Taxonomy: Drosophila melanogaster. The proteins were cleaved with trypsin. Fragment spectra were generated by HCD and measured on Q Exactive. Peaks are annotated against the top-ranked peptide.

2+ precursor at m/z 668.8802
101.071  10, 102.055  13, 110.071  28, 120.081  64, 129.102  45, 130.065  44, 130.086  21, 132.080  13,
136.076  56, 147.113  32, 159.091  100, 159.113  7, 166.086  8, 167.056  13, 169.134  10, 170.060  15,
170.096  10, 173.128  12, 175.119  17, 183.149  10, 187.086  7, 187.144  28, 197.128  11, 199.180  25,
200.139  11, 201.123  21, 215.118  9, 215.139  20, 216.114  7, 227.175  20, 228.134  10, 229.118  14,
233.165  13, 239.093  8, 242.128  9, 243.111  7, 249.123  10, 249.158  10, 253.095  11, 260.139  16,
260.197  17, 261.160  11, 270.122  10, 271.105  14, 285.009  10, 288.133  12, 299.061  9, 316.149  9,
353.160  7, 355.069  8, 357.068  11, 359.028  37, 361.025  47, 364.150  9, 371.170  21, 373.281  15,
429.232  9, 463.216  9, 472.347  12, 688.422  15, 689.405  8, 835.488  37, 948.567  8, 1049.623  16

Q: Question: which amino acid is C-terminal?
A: K = lysine.

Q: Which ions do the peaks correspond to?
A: {"147.113": "y(1) +K", "260.197": "y(2) +L", "373.281": "y(3) +L", "472.347": "y(4) +V", "688.422": "y(6) +TD", "835.488": "y(7) +F", "948.567": "y(8) +I", "1049.623": "y(9) +T", "288.133": "b(2) +WT", "129.102": "y(1)-18", "130.086": "y(1)-17", "270.122": "b(2)-18", "371.170": "b(3)-18", "260.139": "a(2)", "316.149": "internal TDV", "364.150": "internal FTD", "429.232": "internal TDVL", "463.216": "internal FTDV", "120.081": "imm F", "159.091": "imm W"}

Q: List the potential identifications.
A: WTTIFTDVLLK, 99%